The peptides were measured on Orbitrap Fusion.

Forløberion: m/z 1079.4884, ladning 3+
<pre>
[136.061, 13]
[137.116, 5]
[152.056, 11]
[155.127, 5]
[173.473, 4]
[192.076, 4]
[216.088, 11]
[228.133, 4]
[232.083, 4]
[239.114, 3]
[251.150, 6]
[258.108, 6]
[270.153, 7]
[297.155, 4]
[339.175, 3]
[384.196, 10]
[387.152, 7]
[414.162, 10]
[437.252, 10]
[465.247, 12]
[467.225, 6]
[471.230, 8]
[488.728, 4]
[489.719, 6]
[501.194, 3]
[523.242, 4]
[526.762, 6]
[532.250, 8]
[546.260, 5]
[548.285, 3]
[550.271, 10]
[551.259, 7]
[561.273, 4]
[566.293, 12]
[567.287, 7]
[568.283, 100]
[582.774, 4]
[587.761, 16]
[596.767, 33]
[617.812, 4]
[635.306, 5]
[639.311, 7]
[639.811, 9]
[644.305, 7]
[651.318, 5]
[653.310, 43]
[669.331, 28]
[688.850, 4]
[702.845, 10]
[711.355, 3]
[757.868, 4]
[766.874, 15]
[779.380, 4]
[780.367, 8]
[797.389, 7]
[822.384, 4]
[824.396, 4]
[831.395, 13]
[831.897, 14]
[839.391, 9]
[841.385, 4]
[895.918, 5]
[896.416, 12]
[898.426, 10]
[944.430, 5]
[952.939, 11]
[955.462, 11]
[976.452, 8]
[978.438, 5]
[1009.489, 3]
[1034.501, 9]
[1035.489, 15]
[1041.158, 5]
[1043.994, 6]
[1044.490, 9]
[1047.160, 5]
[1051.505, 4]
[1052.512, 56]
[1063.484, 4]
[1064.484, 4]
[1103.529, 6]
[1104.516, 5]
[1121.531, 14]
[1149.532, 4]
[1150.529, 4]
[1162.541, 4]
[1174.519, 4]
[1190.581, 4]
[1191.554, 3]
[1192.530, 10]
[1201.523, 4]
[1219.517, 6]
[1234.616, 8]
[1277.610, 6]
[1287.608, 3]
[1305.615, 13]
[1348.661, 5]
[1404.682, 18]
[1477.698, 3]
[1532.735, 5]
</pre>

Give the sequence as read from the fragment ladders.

Precursor neutral mass is 3235.443 Da (m/z 1079.4884, charge state 3+).

Series: y; read from: C-terminus; start: water plus a proton (19.018):
y1 155.127: +136.109 = K(+8.01)
y2 270.153: +115.026 = D
y3 384.196: +114.043 = N
y4 471.230: +87.034 = S
y5 568.283: +97.053 = P
y6 669.331: +101.048 = T
y7 797.389: +128.058 = Q
y8 898.426: +101.037 = T
y9 955.462: +57.036 = G
y10 1052.512: +97.050 = P
y11 1219.517: +167.005 = S(+79.97)
From the final y ion to the full peptide (MH+): 2016.93 = residues left unassigned

b series from the N-terminal end, starting value H+ (1.007):
b(n) 465.247: +464.240 = residues left unassigned
b(n) 566.293: +101.046 = T
b(n) 839.391: +273.098 = tentatively C(+57.02) + L/I, or S + W, order unknown
b(n) 976.452: +137.061 = H
b(n) 1063.484: +87.032 = S
b(n) 1192.530: +129.046 = E
b(n) 1305.615: +113.085 = L/I
b(n) 1404.682: +99.067 = V
b(n) 1532.735: +128.053 = Q

b 1532.735 plus y 1219.517 differs from the neutral mass plus two protons by 485.21 = residues left unassigned

From these steps alone: {464.240}T{273.098}HSELVQ{485.21}S[+79.9663]PGTQTPSNDK[+8.0142]. L stands for leucine or isoleucine, which have the same mass.

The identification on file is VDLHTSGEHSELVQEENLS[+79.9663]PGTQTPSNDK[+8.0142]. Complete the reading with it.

VDLH accounts for the 464.240 gap (calc. 464.238).
SGE accounts for the 273.098 gap (calc. 273.096).
EENL accounts for the 485.21 gap (calc. 485.212).
The whole peptide comes to 3235.440 Da, against 3235.443 measured.

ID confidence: 0.99
Interpreted peaks: 137.116 [y1-H2O], 155.127 [y1], 228.133 [int(VQ)], 239.114 [int(HT)], 251.150 [int(LH)], 258.108 [int(QE)], 270.153 [y2], 384.196 [y3], 387.152 [int(QEE)], 414.162 [int(PSND)], 437.252 [a4], 465.247 [b4], 467.225 [int(DLHT)], 471.230 [y4], 488.728 [b9²⁺], 501.194 [int(QEEN)], 523.242 [b10-H2O²⁺], 526.762 [y10²⁺], 532.250 [b10²⁺], 548.285 [b5-H2O], 550.271 [y5-H2O], 551.259 [y5-NH3], 561.273 [y11-H3PO4²⁺], 566.293 [b5], 567.287 [b5+i], 568.283 [y5], 587.761 [b11-H2O²⁺], 596.767 [b11²⁺], 617.812 [y12-H3PO4²⁺], 644.305 [b12-H2O²⁺], 651.318 [y6-H2O], 669.331 [y6], 702.845 [b13²⁺], 757.868 [b14-H2O²⁺], 766.874 [b14²⁺], 779.380 [y7-H2O], 780.367 [y7-NH3], 797.389 [y7], 822.384 [b15-H2O²⁺], 831.395 [b15²⁺], 831.897 [b15²⁺+i], 839.391 [b8], 895.918 [b16²⁺], 898.426 [y8], 944.430 [b17-NH3²⁺], 952.939 [b17²⁺], 955.462 [y9], 976.452 [b9], 1009.489 [b18²⁺], 1034.501 [y10-H2O], 1035.489 [y10-NH3], 1043.994 [b19-H3PO4²⁺], 1044.490 [b19-H3PO4²⁺+i], 1052.512 [y10], 1063.484 [b10], 1064.484 [b10+i], 1121.531 [y11-H3PO4], 1174.519 [b11-H2O], 1192.530 [b11], 1219.517 [y11], 1234.616 [y12-H3PO4], 1277.610 [a12], 1287.608 [b12-H2O], 1305.615 [b12], 1348.661 [y13-H3PO4], 1404.682 [b13], 1477.698 [y14-H3PO4], 1532.735 [b14]